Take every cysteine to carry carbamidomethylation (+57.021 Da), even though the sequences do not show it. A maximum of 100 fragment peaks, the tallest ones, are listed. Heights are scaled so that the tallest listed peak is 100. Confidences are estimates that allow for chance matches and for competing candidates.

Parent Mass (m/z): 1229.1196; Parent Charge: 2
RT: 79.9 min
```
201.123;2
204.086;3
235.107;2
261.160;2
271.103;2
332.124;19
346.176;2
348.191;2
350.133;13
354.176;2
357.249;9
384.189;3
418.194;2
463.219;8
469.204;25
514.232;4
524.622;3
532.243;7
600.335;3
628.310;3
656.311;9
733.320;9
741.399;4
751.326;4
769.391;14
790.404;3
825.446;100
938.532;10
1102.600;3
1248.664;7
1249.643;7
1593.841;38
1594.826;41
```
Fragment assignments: 357.249 [y3]; 600.335 [y5]; 825.446 [y7]; 938.532 [y8]; 1248.664 [y10]; 1593.841 [y13]; 350.133 [b3]; 463.219 [b4]; 751.326 [b7]; 332.124 [b3-H2O]; 532.243 [b5-H2O]; 733.320 [b7-H2O]; 201.123 [int. IS]; 235.107 [int. SF]; 261.160 [int. FI]; 346.176 [int. PTF]; 348.191 [int. SFI]; 354.176 [int. PQQ]; 469.204 [int. PQQD]; 656.311 [int. PTFFY]; 769.391 [int. PTFFYI]
Rank 1: DSFISNSLPTFFYIPQQDPLK
P(correct): 0.90
Other possibilities: none close
Modifications: none | Precursor error: -0.7 ppm | Explained intensity: 79% | Protein match: Unconventional myosin-IXa (MYO9A, B2RTY4) | Position in protein: 1410-1430 | Protein's organism: Homo sapiens | Neutral mass: 2456.225 Da | Residues whose order the peaks leave open: D1-F3, S5-S7, P9-F11, F12-Y13, P15-Q16, Q17-D18, P19-K21

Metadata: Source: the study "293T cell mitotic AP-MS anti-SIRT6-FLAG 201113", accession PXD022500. Species: Homo sapiens. Sample conditions: strain: HEK293T; material: cells; treatment: paclitaxel (mitotic arrest); time: mitosis; medium: DMEM with 10% fetal bovine serum; extract: anti-FLAG immunoprecipitation, in-gel digest. Cleaved with trypsin. Spectra from Q Exactive HF, fragmentation method HCD.